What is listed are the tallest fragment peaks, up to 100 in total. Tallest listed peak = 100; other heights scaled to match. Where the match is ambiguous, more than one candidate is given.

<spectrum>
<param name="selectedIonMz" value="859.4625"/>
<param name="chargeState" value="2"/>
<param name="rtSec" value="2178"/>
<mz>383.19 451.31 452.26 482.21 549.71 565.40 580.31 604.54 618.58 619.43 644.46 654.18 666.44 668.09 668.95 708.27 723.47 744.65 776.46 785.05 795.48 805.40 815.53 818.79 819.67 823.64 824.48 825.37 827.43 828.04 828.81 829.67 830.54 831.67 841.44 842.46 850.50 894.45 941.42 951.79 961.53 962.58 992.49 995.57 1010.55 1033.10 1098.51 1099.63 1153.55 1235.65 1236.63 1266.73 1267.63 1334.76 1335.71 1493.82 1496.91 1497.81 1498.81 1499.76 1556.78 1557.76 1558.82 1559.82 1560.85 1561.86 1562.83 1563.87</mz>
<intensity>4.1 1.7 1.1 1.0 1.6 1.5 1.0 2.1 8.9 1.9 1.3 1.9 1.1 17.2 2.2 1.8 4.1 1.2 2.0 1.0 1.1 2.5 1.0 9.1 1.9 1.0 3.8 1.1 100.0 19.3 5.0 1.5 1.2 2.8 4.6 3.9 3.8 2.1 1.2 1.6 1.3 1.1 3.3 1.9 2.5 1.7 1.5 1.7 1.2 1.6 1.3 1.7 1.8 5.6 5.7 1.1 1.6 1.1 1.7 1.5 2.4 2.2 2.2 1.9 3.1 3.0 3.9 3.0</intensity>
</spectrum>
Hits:
1. (+304.21)-M(+15.99)QQWTGTNK(+304.21) (confidence 90%)
Mods: a TMTpro tag on the N-terminus, oxidation on M1 and a TMTpro tag on K9
Elemental formula: C62[13C]14H122N16[15N]4O22S
Precursor mass error: -0.6 ppm
Explained intensity: 7%
Residues whose order the peaks leave open: M1-Q3, G6-K9
Identified fragments:
723.47 → y4
824.48 → y5
825.37 → y5+i
850.50 → prec-H2O^2
894.45 → b4
992.49 → y6-H2O
1010.55 → y6

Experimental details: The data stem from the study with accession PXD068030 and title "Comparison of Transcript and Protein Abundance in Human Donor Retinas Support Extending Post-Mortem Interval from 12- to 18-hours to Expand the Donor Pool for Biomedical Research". organism=Homo sapiens. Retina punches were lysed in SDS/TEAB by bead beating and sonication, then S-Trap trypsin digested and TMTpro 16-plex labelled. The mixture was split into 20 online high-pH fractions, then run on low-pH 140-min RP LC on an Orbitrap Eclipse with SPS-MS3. Digestion enzyme: trypsin. The measurements used Orbitrap Eclipse as the mass spectrometer and CID for fragmentation. Expect fragment mass errors of up to 0.5 m/z.